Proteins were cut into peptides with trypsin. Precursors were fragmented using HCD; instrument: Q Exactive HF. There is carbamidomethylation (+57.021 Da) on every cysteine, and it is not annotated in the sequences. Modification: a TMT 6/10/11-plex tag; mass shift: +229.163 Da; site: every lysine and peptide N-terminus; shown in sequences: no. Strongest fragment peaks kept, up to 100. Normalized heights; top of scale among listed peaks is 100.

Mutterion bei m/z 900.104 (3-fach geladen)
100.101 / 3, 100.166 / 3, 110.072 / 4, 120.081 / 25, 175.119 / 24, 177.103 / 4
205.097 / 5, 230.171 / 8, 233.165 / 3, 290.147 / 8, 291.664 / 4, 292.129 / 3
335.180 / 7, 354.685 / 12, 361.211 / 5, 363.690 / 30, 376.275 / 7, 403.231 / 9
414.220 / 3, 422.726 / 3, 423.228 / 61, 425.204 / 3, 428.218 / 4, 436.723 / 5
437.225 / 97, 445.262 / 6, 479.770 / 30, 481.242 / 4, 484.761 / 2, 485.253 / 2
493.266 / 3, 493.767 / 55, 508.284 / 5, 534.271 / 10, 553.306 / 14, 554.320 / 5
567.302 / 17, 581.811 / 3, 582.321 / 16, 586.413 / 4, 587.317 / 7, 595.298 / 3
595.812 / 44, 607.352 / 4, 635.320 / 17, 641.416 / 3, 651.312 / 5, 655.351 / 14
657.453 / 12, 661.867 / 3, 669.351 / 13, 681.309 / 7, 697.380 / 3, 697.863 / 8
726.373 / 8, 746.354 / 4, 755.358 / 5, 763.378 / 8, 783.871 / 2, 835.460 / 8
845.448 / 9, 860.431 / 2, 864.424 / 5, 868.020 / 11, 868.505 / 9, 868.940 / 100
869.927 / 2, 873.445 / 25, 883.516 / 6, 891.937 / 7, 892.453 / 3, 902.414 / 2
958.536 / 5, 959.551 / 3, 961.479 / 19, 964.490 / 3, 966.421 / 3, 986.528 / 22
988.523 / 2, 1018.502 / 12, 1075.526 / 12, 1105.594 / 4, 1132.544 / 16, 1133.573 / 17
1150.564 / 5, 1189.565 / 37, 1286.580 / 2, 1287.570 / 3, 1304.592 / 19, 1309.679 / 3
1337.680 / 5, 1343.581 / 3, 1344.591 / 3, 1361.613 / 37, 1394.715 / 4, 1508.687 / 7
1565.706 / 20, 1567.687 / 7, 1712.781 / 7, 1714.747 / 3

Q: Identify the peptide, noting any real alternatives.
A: TNHSGFLFGFGDGGGGPTQTMLDR - 0.99

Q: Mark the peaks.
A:
| m/z | ion |
|---|---|
| 110.072 | Imm-H |
| 120.081 | Imm-F |
| 175.119 | y1+ |
| 177.103 | internal GF-CO |
| 205.097 | internal GF |
| 230.171 | whole tag |
| 290.147 | y2+ |
| 291.664 | b3++ |
| 292.129 | internal SGF |
| 335.180 | b4++ |
| 354.685 | b5-H2O++ |
| 363.690 | b5++ |
| 403.231 | y3+ |
| 428.218 | b6-H2O++ |
| 437.225 | b6++ |
| 445.262 | b2+ |
| 481.242 | y8++ |
| 484.761 | b7-H2O++ |
| 485.253 | b7-NH3++ |
| 493.767 | b7++ |
| 534.271 | y4+ |
| 554.320 | a3+ |
| 567.302 | b8++ |
| 582.321 | b3+ |
| 595.812 | b9++ |
| 635.320 | y5+ |
| 669.351 | b4+ |
| 681.309 | y14++ |
| 697.863 | b11++ |
| 726.373 | b5+ |
| 746.354 | y6-NH3+ |
| 763.378 | y6+ |
| 845.448 | a6+ |
| 864.424 | y7+ |
| 873.445 | b6+ |
| 958.536 | a7+ |
| 961.479 | y8+ |
| 986.528 | b7+ |
| 1018.502 | y9+ |
| 1075.526 | y10+ |
| 1132.544 | y11+ |
| 1189.565 | y12+ |
| 1286.580 | y13-H2O+ |
| 1287.570 | y13-NH3+ |
| 1304.592 | y13+ |
| 1337.680 | b10+ |
| 1344.591 | y14-NH3+ |
| 1361.613 | y14+ |
| 1394.715 | b11+ |
| 1508.687 | y15+ |
| 1565.706 | y16+ |
| 1712.781 | y17+ |
Further peaks fit a co-eluting peptide: MFVLDEADEM[Oxidation]LSR, charge 2, m/z 900.94; its peaks: b2+ 508.284, b3+ 607.352, y5+ 651.312, b5+ 835.460, y8+ 966.421, b8+ 1150.564